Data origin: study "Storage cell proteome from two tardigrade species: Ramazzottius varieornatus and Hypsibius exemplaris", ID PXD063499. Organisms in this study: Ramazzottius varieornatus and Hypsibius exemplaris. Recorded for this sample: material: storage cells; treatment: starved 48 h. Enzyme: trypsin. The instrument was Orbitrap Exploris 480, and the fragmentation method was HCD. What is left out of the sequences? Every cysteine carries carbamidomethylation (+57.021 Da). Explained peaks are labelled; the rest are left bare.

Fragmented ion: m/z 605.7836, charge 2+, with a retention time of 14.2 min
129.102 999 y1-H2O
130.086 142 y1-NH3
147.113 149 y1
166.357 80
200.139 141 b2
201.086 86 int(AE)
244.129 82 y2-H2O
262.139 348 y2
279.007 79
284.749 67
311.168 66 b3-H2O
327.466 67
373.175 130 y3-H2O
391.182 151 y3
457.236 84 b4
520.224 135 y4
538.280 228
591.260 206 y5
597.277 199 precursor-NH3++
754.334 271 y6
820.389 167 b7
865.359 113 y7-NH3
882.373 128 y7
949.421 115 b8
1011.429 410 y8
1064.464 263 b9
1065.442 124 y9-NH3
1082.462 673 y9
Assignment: KAEQYAEEDK
Confidence: very strong, 99%
Chemical formula: C51H79N13O21 | Intensity explained: 91% | Bond coverage: 9 of 9 | Neutral mass: 1209.553 Da | Order taken from the database: none